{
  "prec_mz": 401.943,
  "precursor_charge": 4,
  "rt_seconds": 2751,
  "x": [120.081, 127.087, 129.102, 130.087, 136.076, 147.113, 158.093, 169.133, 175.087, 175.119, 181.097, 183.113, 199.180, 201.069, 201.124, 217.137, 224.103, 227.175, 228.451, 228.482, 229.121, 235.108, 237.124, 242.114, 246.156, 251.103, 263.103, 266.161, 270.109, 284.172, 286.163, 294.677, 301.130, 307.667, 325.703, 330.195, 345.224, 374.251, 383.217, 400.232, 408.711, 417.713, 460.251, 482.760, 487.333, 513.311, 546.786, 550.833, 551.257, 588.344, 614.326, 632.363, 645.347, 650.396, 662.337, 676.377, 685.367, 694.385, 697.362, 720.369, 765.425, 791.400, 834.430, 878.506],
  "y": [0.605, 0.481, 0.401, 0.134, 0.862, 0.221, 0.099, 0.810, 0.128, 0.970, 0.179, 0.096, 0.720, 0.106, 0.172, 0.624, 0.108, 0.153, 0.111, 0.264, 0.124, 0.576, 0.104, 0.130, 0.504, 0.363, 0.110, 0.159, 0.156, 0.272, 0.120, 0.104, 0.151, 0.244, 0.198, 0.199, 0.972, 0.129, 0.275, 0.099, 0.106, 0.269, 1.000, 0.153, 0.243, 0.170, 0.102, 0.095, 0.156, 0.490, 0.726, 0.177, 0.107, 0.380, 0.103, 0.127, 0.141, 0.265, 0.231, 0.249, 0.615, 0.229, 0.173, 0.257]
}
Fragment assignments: 120.081 [imm. F], 129.102 [y_1-H2O+], 130.087 [y_1-NH3+], 136.076 [imm. Y], 147.113 [y_1+], 217.137 [a_2+], 266.161 [y_2-H2O+], 284.172 [y_2+], 408.711 [y_7-H2O++], 417.713 [y_7++], 697.362 [y_6+], 834.430 [y_7+]
Call: LMDFTYHANIDHK
Estimated probability: 90%
Competing matches: none
Modified residues: none; Chemical formula: C72H105N19O21S; Calculated mass: 1603.7453 Da; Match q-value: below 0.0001; Taxon: Homo sapiens; Observed mass: 1603.743 Da; Stretches of unproven order: L1-Y6, A8-D11

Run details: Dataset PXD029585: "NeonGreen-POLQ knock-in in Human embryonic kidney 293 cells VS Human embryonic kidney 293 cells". The specimen is from Homo sapiens. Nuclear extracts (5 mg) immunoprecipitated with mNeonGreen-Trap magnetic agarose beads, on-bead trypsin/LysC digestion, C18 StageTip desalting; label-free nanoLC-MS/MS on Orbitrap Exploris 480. Conditions of this sample: strain: HEK-293T; material: nuclear extract; extract: mNeonGreen-Trap immunoprecipitation. Peptides were produced with trypsin as the protease. Setup: Orbitrap Exploris 480, HCD.